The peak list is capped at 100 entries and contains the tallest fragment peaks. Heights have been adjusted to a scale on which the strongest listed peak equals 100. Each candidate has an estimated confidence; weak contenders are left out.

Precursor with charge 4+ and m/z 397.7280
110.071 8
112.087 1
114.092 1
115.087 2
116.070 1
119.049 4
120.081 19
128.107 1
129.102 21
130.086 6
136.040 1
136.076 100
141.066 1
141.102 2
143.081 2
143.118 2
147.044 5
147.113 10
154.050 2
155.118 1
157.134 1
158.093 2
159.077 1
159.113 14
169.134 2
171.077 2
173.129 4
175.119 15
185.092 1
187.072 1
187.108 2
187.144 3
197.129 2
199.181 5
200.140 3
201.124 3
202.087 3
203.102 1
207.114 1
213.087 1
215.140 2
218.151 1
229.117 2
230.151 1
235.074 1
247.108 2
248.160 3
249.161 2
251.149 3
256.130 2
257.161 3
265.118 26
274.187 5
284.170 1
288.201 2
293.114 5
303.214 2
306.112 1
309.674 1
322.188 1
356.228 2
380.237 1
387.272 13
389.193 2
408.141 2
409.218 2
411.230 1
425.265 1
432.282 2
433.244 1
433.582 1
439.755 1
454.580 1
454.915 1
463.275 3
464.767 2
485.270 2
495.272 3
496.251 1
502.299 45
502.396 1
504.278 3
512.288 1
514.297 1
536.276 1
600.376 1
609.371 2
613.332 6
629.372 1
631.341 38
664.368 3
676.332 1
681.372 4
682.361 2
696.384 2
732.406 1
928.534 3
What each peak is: y1 +K (147.113); y2 +T (248.160); y4 +AI (432.282); y6 +YH (732.406); y8 +PV (928.534); y8^2 (464.767); y12^2 (681.372); y12^3 (454.580); y1-H2O (129.102); y1-NH3 (130.086); y2-H2O (230.151); y2-NH3^2 (116.070); a2 (199.181); int(SM[Oxidation]A) (306.112); int(HAI) (322.188); immonium H (110.071); immonium Y (136.076); y12^3+i (454.915)
Top hit: LLSM[Oxidation]AKPVYHAITK
Estimated confidence: 0.90
Formula: C73H122N18O19S
Theoretical neutral mass: 1586.8854 Da
Mass error: -1.6 ppm
Share of listed intensity explained: 35%
Backbone bonds with an ion: 6 of 13
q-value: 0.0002
Species: Homo sapiens
Precursor neutral mass: 1586.883 Da
Order taken from the database: S3-K6, P7-V8, Y9-H10, A11-I12

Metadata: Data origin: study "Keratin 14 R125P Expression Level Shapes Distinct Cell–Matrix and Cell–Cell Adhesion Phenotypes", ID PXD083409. The sample was obtained from Homo sapiens. Experimental condition: material: integrin adhesion complexes from keratinocytes; time: 72 h culture; extract: DTBP-crosslinked integrin adhesion complex isolation, in-gel trypsin digestion. For digestion, trypsin was used. Instrument: Q Exactive HF.